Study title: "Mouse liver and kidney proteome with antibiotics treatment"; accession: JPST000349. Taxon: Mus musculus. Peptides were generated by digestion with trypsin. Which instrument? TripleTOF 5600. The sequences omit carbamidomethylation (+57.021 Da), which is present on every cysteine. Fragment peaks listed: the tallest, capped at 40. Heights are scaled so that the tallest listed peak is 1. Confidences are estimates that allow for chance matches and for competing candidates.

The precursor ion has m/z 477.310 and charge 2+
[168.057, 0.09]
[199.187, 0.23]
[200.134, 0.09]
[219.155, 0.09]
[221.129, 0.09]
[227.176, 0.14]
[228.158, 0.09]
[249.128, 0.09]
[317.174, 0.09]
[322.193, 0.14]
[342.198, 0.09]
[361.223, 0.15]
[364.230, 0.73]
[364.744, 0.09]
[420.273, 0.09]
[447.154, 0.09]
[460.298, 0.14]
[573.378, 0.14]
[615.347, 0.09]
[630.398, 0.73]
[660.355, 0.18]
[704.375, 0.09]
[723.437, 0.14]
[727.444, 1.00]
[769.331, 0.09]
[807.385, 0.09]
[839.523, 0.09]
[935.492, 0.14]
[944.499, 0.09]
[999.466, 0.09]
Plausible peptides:
* LLPGLVVSR, very high
Monoisotopic mass: 952.6070 Da; Share of listed intensity explained: 55%; Organism: Mus musculus; Stretches of unproven order: V7-R9
Assigned peaks:
227.176  b2
361.223  y3
364.230  y7++
460.298  y4
573.378  y5
630.398  y6
727.444  y7